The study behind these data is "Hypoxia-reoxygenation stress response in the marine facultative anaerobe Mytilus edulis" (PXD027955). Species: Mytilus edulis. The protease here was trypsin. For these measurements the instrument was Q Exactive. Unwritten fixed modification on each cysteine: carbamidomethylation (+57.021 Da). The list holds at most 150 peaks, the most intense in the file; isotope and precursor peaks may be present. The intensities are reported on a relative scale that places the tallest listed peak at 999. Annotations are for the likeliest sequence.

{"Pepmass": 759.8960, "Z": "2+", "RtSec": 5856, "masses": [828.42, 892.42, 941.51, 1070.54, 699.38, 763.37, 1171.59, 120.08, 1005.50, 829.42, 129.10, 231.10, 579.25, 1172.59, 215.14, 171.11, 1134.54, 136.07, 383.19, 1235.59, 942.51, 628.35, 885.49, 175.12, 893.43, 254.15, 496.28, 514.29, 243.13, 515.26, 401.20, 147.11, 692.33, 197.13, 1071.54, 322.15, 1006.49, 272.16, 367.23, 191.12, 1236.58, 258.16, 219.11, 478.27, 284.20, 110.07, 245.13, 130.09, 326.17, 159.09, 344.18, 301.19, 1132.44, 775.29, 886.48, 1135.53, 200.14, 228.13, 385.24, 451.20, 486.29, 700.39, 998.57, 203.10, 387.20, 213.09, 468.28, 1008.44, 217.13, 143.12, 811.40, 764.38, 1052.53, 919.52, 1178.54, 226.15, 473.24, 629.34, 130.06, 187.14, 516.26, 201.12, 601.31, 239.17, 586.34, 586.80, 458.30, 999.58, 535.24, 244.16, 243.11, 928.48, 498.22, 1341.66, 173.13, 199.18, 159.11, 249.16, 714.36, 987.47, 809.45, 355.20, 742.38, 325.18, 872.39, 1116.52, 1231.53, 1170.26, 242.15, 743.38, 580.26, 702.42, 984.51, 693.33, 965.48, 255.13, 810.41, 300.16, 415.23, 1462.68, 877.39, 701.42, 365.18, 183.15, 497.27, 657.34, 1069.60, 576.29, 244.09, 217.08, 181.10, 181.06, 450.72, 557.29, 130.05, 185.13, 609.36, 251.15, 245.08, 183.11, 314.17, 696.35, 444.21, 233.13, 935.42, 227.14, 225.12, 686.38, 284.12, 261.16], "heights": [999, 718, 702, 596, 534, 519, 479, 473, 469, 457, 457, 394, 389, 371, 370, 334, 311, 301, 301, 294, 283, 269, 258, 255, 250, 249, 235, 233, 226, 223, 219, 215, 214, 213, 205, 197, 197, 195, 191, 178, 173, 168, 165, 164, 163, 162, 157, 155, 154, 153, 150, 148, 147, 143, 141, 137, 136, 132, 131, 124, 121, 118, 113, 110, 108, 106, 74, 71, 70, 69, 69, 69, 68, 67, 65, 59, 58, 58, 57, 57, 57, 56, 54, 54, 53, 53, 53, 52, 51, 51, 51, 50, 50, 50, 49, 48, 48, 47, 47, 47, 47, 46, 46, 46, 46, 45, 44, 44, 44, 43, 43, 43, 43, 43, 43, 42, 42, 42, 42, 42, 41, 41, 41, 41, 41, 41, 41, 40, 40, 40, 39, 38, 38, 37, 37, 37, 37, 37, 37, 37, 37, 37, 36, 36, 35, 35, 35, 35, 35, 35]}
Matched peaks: 175.12 [y1 +R]; 322.15 [y2 +M(ox)]; 451.20 [y3 +E]; 579.25 [y4 +Q]; 692.33 [y5 +I]; 763.37 [y6 +A]; 892.42 [y7 +E]; 1005.50 [y8 +I]; 1134.54 [y9 +E]; 1235.59 [y10 +T]; 171.11 [b2 +LG]; 284.20 [b3 +L]; 385.24 [b4 +T]; 514.29 [b5 +E]; 258.16 [y2-CH4SO]; 387.20 [y3-CH4SO]; 515.26 [y4-CH4SO]; 699.38 [y6-CH4SO]; 828.42 [y7-CH4SO]; 941.51 [y8-CH4SO]; 1070.54 [y9-CH4SO]; 1171.59 [y10-CH4SO]; 367.23 [b4-H2O]; 496.28 [b5-H2O]; 609.36 [b6-H2O]; 809.45 [b8-H2O]; 143.12 [a2]; 486.29 [a5]; 254.15 [internal-GLT-H2O]; 272.16 [internal-GLT]; 314.17 [internal-IEA]; 326.17 [internal-LTE-H2O]; 344.18 [internal-LTE]; 401.20 [internal-GLTE]; 516.26 [y4-CH4SO isotope]; 580.26 [y4 isotope]; 693.33 [y5 isotope]; 764.38 [y6 isotope]; 829.42 [y7-CH4SO isotope]; 893.43 [y7 isotope]; 942.51 [y8-CH4SO isotope]; 1071.54 [y9-CH4SO isotope]; 1172.59 [y10-CH4SO isotope]; 1236.58 [y10 isotope]
Assignment: LGLTEIEAIQEM(ox)R (prob. 99%)
Formula: C64H111N17O23S; Theoretical neutral mass: 1517.7759 Da; Bonds covered: 11 of 12; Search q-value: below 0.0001; Residues whose order the peaks leave open: L1-G2